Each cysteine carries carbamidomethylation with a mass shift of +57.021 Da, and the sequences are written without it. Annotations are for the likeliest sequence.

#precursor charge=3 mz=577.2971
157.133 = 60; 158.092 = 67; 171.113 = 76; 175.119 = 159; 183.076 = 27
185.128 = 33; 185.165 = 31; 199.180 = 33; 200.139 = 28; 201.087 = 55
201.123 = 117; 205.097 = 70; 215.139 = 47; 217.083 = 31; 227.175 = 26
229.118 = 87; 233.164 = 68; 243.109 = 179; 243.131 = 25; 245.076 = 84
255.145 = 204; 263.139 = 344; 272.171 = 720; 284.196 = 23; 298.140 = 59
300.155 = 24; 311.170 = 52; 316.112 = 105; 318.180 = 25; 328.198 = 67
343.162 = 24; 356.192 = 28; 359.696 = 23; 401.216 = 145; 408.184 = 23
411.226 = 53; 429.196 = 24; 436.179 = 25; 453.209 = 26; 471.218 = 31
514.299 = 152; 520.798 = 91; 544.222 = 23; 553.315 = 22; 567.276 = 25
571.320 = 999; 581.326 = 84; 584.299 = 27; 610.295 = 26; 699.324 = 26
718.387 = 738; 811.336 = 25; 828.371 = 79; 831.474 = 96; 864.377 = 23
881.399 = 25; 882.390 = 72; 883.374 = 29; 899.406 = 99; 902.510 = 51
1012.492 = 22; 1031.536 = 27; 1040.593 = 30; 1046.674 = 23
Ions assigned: int(AL-28) 157.133; y1-17 158.092; int(GL) 171.113; y1 175.119; int(EA-18) 183.076; int(AL) 185.128; int(EA) 201.087; int(ID-28) 201.123; int(FG) 205.097; int(LE-28) 215.139; int(DE-28) 217.083; int(ID) 229.118; b3 243.109; int(LE) 243.131; int(DE) 245.076; y2-17 255.145; y2 272.171; int(GLE) 300.155; int(DEA) 316.112; int(LFG) 318.180; a4 328.198; int(NID) 343.162; b4 356.192; y6(2+) 359.696; y3 401.216; int(LDEA) 429.196; b5-18 453.209; b5 471.218; y4 514.299; y5-18 553.315; b6-17 567.276; y5 571.320; b6 584.299; b7 699.324; y6 718.387; b8-17 811.336; b8 828.371; y7 831.474; b9-18 881.399; b9-17 882.390; b9 899.406; y8 902.510; b10 1012.492; y9 1031.536
Peptide call: AGNIDLDEALFGLEPR (very high, 99%)
Chemical formula: C76H120N20O26
Precursor error: +0.7 ppm
Organism: Ruegeria pomeroyi

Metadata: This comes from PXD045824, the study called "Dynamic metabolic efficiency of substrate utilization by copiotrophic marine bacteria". The study's record names Alteromonas macleodii and Ruegeria pomeroyi DSS-3. Sample conditions: strain: DSS-3; material: cells; medium: acetate. Proteolysis was carried out with trypsin. Source instrument: Orbitrap Fusion.